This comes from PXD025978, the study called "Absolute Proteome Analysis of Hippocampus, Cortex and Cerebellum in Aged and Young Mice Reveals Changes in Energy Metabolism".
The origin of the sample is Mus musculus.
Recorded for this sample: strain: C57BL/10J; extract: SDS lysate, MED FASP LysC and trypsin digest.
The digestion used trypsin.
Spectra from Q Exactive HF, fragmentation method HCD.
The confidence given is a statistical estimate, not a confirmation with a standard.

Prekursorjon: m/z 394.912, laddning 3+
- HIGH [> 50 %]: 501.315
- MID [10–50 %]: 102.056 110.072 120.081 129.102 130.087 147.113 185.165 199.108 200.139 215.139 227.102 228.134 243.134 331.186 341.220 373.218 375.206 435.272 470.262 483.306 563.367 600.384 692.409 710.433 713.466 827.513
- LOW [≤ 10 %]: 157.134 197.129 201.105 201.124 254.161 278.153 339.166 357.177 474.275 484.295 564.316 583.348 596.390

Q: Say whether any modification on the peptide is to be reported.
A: Modifications to report: none.

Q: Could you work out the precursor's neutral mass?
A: 1181.714 Da, from (m/z − 1.00728) × 3.

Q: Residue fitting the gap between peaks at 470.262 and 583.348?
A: Spacing 113.086 -> leucine or isoleucine (L/I), residue mass 113.084.

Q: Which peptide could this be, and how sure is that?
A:
#1 LELNIVPRTK - firm

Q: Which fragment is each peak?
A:
102.056 Imm-E
129.102 y1-H2O
130.087 y1-NH3
147.113 y1
197.129 int. VP
200.139 int. LN-CO
215.139 a2
228.134 int. LN
243.134 b2
254.161 int. PR
339.166 int. ELN-H2O
341.220 int. LNI
357.177 int. ELN
470.262 b4
483.306 y4-H2O
501.315 y4
583.348 b5
600.384 y5
713.466 y6
827.513 y7

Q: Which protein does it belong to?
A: Phosphatidylinositol 4-kinase type 2-alpha (Pi4k2a, Q2TBE6), residues 203 to 212.

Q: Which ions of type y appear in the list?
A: y1, y4, y5, y6 and y7.

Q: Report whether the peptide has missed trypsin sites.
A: After R8; 1 in total.

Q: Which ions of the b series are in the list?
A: b2, b4 and b5.